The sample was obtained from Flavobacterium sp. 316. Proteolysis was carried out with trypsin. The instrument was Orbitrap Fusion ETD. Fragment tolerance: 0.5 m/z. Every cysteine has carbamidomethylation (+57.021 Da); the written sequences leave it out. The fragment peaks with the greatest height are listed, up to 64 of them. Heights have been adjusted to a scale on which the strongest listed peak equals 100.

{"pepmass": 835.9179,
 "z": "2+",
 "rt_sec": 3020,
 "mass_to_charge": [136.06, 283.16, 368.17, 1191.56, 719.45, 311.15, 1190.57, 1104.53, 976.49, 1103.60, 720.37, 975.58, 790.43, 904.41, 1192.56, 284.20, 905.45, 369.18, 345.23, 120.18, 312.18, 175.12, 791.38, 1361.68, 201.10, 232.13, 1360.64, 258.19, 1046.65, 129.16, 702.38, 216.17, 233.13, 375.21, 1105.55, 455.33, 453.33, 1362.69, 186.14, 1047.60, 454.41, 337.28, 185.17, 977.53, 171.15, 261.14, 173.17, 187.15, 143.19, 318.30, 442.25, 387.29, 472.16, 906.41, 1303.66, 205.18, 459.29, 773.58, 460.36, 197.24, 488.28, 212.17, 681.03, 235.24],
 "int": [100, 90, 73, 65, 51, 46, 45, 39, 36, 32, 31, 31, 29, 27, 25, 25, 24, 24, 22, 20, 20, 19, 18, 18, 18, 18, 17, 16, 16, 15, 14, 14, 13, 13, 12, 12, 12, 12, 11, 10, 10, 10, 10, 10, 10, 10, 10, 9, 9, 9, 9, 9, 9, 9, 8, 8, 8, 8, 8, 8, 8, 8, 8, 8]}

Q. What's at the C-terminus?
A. Residue: arginine (R).

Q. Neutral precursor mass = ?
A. (m/z − 1.00728) × 2 = 1669.821 Da.

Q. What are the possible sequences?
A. YFGLSGSANAPFNLGR (98%)

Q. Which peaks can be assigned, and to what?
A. 175.12 y1 | 232.13 y2 | 345.23 y3 | 459.29 y4 | 1046.65 y10 | 1103.60 y11 | 1190.57 y12 | 1303.66 y13 | 1360.64 y14 | 681.03 y14^2 | 311.15 b2 | 368.17 b3 | 442.25 y4-NH3 | 283.16 a2 | 453.33 a4 | 120.18 F immonium | 369.18 b3 M+1 | 1047.60 y10 M+1